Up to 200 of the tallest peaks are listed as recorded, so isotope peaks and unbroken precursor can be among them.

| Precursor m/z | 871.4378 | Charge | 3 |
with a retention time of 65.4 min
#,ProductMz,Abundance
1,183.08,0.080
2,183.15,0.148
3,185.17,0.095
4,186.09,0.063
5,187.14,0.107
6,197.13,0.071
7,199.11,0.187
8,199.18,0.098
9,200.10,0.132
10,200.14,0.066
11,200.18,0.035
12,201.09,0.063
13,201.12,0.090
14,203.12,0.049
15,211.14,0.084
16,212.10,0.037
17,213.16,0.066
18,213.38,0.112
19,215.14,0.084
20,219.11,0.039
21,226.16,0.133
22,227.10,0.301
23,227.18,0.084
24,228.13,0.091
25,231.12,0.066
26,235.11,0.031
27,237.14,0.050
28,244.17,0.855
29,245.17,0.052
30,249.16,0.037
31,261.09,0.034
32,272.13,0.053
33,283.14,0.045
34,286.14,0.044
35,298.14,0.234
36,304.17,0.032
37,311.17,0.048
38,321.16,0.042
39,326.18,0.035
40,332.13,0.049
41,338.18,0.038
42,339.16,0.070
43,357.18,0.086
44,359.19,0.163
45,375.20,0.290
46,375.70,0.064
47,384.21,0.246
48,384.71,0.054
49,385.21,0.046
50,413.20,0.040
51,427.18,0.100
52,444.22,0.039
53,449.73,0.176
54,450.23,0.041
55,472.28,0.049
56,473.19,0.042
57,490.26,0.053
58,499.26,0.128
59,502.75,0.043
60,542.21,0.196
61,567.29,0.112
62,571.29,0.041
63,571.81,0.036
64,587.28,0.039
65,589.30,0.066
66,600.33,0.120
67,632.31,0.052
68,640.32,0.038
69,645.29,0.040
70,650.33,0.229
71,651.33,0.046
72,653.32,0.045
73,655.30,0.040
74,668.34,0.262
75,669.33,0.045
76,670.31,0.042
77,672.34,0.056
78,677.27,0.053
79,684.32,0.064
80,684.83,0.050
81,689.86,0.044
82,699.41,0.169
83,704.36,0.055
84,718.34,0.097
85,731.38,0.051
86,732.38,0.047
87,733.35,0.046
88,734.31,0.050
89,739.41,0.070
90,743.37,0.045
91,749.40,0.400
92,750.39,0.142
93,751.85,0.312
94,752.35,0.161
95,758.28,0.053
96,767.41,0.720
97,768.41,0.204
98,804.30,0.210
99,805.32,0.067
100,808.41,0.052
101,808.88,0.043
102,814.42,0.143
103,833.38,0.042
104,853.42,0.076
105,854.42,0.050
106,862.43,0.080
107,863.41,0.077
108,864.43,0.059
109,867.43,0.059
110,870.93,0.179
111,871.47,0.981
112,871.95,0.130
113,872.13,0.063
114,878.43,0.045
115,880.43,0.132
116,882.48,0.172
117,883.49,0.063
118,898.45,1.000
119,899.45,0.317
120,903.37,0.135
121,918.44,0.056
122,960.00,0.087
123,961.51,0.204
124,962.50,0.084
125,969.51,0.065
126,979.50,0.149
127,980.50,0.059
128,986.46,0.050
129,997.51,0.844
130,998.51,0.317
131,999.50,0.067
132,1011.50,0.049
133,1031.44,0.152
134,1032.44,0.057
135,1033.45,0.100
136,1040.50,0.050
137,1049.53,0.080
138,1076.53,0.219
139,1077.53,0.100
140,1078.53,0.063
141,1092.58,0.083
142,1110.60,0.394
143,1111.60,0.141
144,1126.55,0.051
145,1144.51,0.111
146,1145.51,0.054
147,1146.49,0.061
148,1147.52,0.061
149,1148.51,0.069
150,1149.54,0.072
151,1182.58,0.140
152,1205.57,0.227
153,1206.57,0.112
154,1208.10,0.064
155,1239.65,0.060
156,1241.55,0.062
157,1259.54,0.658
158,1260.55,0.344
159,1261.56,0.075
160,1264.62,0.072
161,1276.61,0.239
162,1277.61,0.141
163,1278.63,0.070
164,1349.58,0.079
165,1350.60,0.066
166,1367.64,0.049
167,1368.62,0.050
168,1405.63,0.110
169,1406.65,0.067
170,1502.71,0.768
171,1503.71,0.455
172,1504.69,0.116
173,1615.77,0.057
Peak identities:
y2+: 244.17
y3+: 359.19
y4+: 472.28
y5+: 600.33
y6+: 699.41
y7+: 814.42
y8+: 961.51
y9+: 1076.53
y10+: 1205.57
y11+: 1276.61
y12+: 1405.63
y13+: 1502.71
y13++: 751.85
y14+: 1615.77
y14++: 808.41
b2+: 237.14
b3+: 338.18
b6+: 567.29
b7+: 668.34
b8+: 767.41
b8++: 384.21
b9+: 898.45
b9++: 449.73
b10+: 997.51
b10++: 499.26
b11+: 1110.60
b14++: 704.36
y2-H2O+: 226.16
b7-H2O+: 650.33
b8-H2O+: 749.40
b8-H2O++: 375.20
b9-H2O+: 880.43
b10-H2O+: 979.50
b10-H2O++: 490.26
b11-H2O+: 1092.58
a8+: 739.41
a10+: 969.51
internal EA-H2O: 183.08
internal LP-CO: 183.15
internal VL-CO: 185.17
internal PE-CO: 199.11
internal VQ-CO: 200.14
internal EA: 201.09
internal TV: 201.12
internal VM-CO: 203.12
internal LP: 211.14
internal VL: 213.16
internal PE: 227.10
internal VQ: 228.13
internal VM: 231.12
internal PEA: 298.14
internal QID: 357.18
internal PEAE: 427.18
internal PEAED: 542.21
y2+ M+1: 245.17
b8-H2O++ M+1: 375.70
b8++ M+1: 384.71
b8++ M+2: 385.21
b9++ M+1: 450.23
b7-H2O+ M+1: 651.33
y13++ M+1: 752.35
b8+ M+1: 768.41
b9+ M+1: 899.45
b10-H2O+ M+1: 980.50
b10+ M+1: 998.51
y9+ M+1: 1077.53
y9+ M+2: 1078.53
b11+ M+1: 1111.60
y10+ M+1: 1206.57
y11+ M+1: 1277.61
y12+ M+1: 1406.65
y13+ M+1: 1503.71
Leading candidate: VHTSAATVMVLPEAEDFDVQIDPK
Confidence: 99%
Next best: none in contention
Modifications: none | Molecular formula: C115H182N28O39S | Precursor error: +2.9 ppm | Protein: Peptide chain release factor 1 (prfA, A0A1H4P6R1) | Residues: 195-218 | Neutral mass: 2611.292 Da

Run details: organism=Maribacter sp. MAR_2009_72. Sample details: strain: MAR_2009_72 (DSM 29384); material: cells; medium: HaHa_100V with 0.3 g/L casamino acids; treatment: galactose; dose: 2 g/L; time: harvest at OD600 0.25. Proteolytic enzyme: trypsin. Note that the data were acquired on Q Exactive HF with HCD fragmentation.